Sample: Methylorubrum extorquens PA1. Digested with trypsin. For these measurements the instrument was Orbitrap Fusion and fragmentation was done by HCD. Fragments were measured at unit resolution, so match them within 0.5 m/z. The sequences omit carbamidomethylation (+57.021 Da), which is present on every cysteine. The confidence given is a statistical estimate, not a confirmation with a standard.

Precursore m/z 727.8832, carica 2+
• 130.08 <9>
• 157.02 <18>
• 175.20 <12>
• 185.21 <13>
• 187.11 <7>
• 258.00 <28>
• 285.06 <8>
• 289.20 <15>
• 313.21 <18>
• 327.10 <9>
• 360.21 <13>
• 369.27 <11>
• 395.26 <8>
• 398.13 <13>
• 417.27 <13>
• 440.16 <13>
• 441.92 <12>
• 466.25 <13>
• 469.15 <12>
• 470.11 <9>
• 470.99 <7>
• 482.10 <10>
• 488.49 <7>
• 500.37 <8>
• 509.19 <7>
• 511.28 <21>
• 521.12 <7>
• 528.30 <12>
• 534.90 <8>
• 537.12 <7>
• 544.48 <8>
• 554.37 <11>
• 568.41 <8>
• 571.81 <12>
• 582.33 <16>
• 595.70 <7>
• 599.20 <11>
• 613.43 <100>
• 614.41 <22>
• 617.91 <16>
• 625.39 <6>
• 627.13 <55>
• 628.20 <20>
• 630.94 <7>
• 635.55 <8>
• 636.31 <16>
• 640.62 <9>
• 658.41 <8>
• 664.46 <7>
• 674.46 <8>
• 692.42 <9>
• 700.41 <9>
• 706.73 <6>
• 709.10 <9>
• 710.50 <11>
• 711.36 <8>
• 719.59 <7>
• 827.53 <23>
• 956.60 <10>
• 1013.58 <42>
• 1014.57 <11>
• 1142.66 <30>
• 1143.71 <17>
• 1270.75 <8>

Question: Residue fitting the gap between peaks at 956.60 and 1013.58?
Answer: Gap 56.98: glycine (G), residue mass 57.02.

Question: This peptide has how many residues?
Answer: 14 residues in total.

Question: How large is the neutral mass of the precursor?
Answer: That works out to 1453.752 Da: (m/z − 1.00728) × 2.

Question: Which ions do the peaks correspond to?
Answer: y1 = 175.20; b2 = 185.21; b3 = 313.21; y3 = 360.21; y4 = 417.27; y11++ = 571.81; y6 = 613.43; y6 M+1 = 614.41; y12-H2O++ = 627.13; y13++ = 692.42; y7-H2O or b7-NH3 = 710.50; y8 = 827.53; y9 = 956.60; y10 = 1013.58; y10 M+1 = 1014.57; y11 = 1142.66; y11 M+1 = 1143.71; y12 = 1270.75

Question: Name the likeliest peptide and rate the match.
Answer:
* ALQEGEVDPVGGKR [very high]